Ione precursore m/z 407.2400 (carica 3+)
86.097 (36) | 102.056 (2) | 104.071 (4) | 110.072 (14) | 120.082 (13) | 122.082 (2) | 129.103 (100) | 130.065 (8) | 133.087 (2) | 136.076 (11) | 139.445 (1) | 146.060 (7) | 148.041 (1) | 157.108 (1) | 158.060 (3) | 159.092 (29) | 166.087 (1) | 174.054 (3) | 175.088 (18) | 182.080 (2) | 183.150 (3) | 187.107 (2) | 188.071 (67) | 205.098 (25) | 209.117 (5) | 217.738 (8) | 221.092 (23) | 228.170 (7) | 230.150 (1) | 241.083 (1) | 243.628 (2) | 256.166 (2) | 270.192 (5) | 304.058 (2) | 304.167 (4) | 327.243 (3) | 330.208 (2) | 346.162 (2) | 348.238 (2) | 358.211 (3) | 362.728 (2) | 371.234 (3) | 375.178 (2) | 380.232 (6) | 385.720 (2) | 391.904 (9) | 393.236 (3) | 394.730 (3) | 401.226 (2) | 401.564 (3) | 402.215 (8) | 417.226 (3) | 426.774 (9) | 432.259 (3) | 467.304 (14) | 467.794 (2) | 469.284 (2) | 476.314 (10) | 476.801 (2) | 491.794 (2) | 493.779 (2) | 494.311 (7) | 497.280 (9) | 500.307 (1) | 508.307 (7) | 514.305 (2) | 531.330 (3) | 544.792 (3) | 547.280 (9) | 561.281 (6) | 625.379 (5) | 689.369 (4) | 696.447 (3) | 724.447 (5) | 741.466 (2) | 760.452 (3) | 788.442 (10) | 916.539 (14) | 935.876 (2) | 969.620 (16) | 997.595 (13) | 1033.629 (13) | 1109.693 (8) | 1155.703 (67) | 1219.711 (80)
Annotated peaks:
ion	m/z
y1	205.098
y2	304.167
y3	432.259
y4	531.330
b2	270.192
b3	417.226
b3++	209.117
b5	561.281
b6	689.369
b7	788.442
b7++	394.730
b8	916.539
b9++	508.307
y4-NH3	514.305
y7-H2O++	393.236
b4-H2O++	243.628
b5-CH4SO	497.280
b6-CH4SO	625.379
b7-CH4SO	724.447
b7-H2O++	385.720
b9-H2O	997.595
a7	760.452
parent-NH3+++	401.564
Imm-L/I	86.097
Imm-W	159.092
Matches:
* RLM[Oxidation]SGKVKVW (99%)
Mods: oxidation on M3; Elemental formula: C55H94N16O13S; Calculated mass: 1218.6907 Da; Intensity explained: 25%; Bonds covered: 7 of 9; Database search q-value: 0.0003

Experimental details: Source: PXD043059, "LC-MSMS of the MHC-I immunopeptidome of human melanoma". Derived from Homo sapiens. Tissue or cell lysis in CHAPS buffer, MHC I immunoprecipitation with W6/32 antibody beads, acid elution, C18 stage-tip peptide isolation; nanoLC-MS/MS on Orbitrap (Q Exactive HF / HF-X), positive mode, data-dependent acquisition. Experimental condition: extract: MHC class I immunoprecipitated peptides. Sample preparation did not include digestion with a protease.